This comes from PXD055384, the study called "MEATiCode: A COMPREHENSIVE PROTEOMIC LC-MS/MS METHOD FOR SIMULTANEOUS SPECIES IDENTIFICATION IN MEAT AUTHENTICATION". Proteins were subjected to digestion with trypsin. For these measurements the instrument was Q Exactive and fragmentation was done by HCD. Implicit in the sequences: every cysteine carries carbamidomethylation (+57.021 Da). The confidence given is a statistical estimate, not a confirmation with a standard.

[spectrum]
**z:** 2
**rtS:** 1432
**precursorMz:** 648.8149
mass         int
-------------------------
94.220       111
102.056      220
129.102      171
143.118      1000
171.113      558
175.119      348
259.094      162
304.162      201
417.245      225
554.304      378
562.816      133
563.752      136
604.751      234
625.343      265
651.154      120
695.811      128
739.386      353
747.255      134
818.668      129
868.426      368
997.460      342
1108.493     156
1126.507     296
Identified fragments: 143.12 a2 | 171.11 b2 | 554.30 y4 | 868.43 y7 | 739.39 y6 | 175.12 y1 | 997.46 y8 | 1126.51 y9 | 625.34 y5 | 417.25 y3 | 102.06 imm(E) | 304.16 y2 | 259.09 int(EE) | 1108.49 y9-H2O | 563.75 y9++
Peptide matches:
1) GLEEENAHLER: 0.99
Mods: none
Calculated mass: 1295.6106 Da
Cleavages seen: 9 of 10
Residues whose order the peaks leave open: G1-L2